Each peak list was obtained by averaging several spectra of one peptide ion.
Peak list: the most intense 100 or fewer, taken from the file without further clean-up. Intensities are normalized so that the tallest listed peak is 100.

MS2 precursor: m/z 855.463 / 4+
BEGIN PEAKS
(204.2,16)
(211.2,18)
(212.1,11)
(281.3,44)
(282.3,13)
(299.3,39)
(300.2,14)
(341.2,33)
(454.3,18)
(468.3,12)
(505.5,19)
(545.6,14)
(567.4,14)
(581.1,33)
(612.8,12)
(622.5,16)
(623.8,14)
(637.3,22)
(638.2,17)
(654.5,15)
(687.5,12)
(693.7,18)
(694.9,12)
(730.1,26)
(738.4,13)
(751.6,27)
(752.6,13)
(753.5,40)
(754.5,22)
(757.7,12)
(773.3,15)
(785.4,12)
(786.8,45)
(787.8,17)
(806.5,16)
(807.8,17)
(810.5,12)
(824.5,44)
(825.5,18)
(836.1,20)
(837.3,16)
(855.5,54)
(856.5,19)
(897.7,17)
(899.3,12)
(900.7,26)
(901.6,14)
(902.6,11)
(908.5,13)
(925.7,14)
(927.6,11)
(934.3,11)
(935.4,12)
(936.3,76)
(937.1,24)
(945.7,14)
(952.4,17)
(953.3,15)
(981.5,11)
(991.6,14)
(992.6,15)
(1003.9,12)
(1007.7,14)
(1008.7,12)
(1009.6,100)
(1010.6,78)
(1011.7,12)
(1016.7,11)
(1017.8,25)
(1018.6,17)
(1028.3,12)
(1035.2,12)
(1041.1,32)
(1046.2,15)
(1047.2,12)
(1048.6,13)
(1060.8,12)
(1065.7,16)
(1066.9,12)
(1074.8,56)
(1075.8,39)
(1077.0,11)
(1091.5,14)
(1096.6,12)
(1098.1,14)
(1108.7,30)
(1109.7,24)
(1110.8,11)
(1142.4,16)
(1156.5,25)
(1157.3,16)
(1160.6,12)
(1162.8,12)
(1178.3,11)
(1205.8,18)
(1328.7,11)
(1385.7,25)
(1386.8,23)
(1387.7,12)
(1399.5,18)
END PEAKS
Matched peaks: y2 (204.2); b3-18 (281.3); b3 (299.3); y3 (341.2); y4 (454.3); y5 (567.4); b6 (622.5); b14(2+) (730.1); y7 (753.5); y7 isotope (754.5); b15(2+) (786.8); y8-18 (806.5); y16(2+) (810.5); y8 (824.5); y8 isotope (825.5); b16(2+) (836.1); b17(2+) (900.7); b18(2+) (936.3); y10-17 (992.6); y10 (1009.6); y10 isotope (1010.6); y20(2+) (1016.7); b19(2+) (1017.8); y30(3+) (1041.1); b20(2+) (1046.2); b10 (1065.7); b10 isotope (1066.9); b21(2+) (1074.8); y11 (1108.7); y11 isotope (1109.7); b23(2+) (1205.8); y13 (1328.7); y14 (1385.7); y14 isotope (1386.8); y27(2+) (1399.5)
Match: GKLPIIGIC[+57.0215]LGHQAIVEAYGGYVGQAGEILHGK (prob. 0.99)
Modified residues: carbamidomethylation on C9
Order not shown by the fragments: G1-L3, P4-I6, G7-L10, G11-Q13, G24-Q25, G27-E28, G32-K33

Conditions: The sample material stems from Escherichia coli. MS/MS fragmentation: HCD. Fragment m/z values are accurate only to about 0.5.